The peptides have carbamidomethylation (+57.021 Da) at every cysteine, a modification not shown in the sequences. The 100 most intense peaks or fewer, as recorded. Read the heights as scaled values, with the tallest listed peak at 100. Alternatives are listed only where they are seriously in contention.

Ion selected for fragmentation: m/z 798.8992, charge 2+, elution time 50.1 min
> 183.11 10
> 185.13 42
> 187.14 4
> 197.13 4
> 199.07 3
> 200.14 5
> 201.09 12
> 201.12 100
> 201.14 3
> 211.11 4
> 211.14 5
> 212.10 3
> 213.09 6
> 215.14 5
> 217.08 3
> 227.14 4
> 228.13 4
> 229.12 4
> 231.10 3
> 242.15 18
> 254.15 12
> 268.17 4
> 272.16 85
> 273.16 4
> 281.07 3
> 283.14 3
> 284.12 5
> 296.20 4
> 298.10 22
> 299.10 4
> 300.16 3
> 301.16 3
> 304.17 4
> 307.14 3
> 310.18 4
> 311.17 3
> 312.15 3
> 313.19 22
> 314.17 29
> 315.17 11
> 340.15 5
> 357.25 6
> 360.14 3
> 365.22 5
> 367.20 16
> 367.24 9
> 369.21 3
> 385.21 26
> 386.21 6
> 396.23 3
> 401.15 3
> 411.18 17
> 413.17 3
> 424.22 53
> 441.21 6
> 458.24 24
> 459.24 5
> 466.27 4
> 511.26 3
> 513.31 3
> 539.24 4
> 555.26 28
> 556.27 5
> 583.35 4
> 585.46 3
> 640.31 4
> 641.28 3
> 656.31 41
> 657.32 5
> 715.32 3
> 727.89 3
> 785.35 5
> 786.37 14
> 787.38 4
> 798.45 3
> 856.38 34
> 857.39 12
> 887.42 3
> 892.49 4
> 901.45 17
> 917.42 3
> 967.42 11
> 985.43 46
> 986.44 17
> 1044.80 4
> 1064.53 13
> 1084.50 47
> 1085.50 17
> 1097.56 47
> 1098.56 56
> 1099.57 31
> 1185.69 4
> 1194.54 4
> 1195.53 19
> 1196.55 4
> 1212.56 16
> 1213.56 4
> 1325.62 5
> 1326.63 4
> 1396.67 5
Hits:
#1 TVALQVEAETMGGYK	almost certain
PTMs: none | Cleavages seen: 12 of 14 | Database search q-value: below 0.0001 | Protein match: Uncharacterized protein (LMXM_36_5340, E9ATW8) | Residues: 693-707 | Precursor neutral mass: 1595.784 Da
Interpreted peaks: 183.11 is b2-H2O, 185.13 is AL internal, 200.14 is QV-CO internal, 201.09 is EA internal, 201.12 is b2, 211.11 is VE-H2O internal, 213.09 is ET-H2O internal, 228.13 is QV internal, 229.12 is VE internal, 231.10 is ET internal, 242.15 is LQ internal, 254.15 is b3-H2O, 272.16 is b3, 273.16 is b3 isotope, 300.16 is VEA internal, 310.18 is y2, 313.19 is ALQ internal, 367.20 is y3, 367.24 is b4-H2O, 424.22 is y4, 555.26 is y5, 656.31 is y6, 785.35 is y7, 856.38 is y8, 857.39 is y8 isotope, 967.42 is y9-H2O, 985.43 is y9, 1084.50 is y10, 1085.50 is y10 isotope, 1194.54 is y11-H2O, 1195.53 is y11-NH3, 1212.56 is y11, 1213.56 is y11 isotope, 1396.67 is y13

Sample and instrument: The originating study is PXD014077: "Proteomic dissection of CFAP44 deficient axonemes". Sample origin: Leishmania mexicana MHOM/GT/2001/U1103. The sample: strain: MHOM/GT/2001/U1103 Cas9 T7; material: flagellar skeletons (axonemes) of promastigotes; genotype: parental (Cas9 T7); extract: detergent- and salt-insoluble flagellar skeleton fraction. The proteins were cleaved with trypsin. MS instrument: Q Exactive | fragmentation: HCD.